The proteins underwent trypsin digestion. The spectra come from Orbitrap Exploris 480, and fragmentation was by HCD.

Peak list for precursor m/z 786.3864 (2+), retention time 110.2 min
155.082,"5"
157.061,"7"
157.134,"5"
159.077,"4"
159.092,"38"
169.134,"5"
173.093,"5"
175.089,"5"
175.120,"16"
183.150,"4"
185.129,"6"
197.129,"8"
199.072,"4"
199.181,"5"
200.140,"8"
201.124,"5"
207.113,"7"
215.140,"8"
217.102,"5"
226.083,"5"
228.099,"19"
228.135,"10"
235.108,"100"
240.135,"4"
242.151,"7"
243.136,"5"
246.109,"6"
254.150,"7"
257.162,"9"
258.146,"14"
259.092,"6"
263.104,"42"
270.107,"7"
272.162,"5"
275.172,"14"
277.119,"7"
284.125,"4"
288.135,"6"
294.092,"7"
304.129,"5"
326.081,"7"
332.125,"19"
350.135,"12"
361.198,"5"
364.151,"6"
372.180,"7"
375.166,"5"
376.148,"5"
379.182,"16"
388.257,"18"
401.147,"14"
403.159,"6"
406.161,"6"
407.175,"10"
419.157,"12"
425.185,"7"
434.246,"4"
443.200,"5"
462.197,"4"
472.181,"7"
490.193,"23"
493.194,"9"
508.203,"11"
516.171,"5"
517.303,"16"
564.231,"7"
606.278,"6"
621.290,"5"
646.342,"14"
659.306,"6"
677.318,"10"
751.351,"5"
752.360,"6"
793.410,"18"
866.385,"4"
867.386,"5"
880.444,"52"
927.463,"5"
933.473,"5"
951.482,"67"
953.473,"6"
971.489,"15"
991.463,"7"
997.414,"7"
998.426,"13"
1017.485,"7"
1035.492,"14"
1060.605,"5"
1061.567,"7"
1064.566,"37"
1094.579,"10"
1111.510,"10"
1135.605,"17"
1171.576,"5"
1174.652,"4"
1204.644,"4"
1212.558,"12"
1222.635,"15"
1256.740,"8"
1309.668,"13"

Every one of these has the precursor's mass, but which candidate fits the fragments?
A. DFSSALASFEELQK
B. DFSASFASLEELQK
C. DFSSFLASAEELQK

A

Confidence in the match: very high, 99%
Peaks accounted for:
ion	m/z
internal AL-CO	157.13
internal SA	159.08
internal AL	185.13
internal EL-CO	215.14
internal SSA-H2O	228.10
a2	235.11
internal LQ	242.15
internal EL	243.14
internal SSA	246.11
internal SAL-H2O	254.15
y2-H2O	257.16
y2-NH3	258.15
internal EE	259.09
b2	263.10
internal SAL	272.16
y2	275.17
internal FE	277.12
b3-H2O	332.13
b3	350.14
internal SFE	364.15
internal EEL	372.18
y3	388.26
internal FEE	406.16
b4-H2O	419.16
b5-H2O	490.19
internal SFEE	493.19
b5	508.20
y4	517.30
b6	621.29
y5	646.34
y6	793.41
y7	880.44
y8-H2O	933.47
y8	951.48
y9	1064.57
y10	1135.61
y11	1222.64
y12	1309.67